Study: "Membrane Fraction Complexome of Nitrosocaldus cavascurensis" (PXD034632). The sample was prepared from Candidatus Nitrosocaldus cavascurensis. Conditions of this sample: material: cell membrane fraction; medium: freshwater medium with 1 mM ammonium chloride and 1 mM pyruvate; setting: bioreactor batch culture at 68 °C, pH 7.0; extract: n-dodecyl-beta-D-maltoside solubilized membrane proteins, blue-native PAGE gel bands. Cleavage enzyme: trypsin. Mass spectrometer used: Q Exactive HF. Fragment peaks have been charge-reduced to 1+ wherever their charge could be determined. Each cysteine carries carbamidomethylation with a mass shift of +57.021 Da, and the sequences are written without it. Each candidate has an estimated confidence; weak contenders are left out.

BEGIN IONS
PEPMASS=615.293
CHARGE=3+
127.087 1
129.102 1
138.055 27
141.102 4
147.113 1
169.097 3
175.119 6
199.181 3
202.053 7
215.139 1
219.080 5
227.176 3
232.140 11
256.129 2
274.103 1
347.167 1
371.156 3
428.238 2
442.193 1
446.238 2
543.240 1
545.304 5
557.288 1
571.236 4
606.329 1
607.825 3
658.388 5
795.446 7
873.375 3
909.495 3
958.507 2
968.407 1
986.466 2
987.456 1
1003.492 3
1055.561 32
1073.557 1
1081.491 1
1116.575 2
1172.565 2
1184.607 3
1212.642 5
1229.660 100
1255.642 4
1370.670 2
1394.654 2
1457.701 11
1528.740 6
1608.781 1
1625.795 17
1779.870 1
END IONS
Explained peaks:
| m/z | ion |
|---|---|
| 175.119 | y1 +R |
| 232.140 | y2 +G |
| 347.167 | y3 +D |
| 446.238 | y4 +V |
| 545.304 | y5 +V |
| 658.388 | y6 +L |
| 795.446 | y7 +H |
| 958.507 | y8 +Y |
| 1055.561 | y9 +P |
| 1184.607 | y10 +E |
| 1255.642 | y11 +A |
| 1370.670 | y12 +D |
| 1457.701 | y13 +S |
| 1528.740 | y14 +A |
| 1625.795 | y15 +P |
| 219.080 | b2 +AM(ox) |
| 256.129 | int. PAS |
| 274.103 | int. ASD |
| 371.156 | int. PASD |
| 442.193 | int. PASDA |
| 571.236 | int. PASDAE |
Proposed peptides:
  AM(ox)PASDAEPYHLVVDGR: 0.99
Modified residues: oxidation on M2 | Chemical formula: C79H122N22O27S | Bonds covered: 15 of 16 | Protein: Putative Copper resistance D domain protein (NCAV_1576, A0A2K5ASY5) | Residues: 586-602 | Organism: Candidatus Nitrosocaldus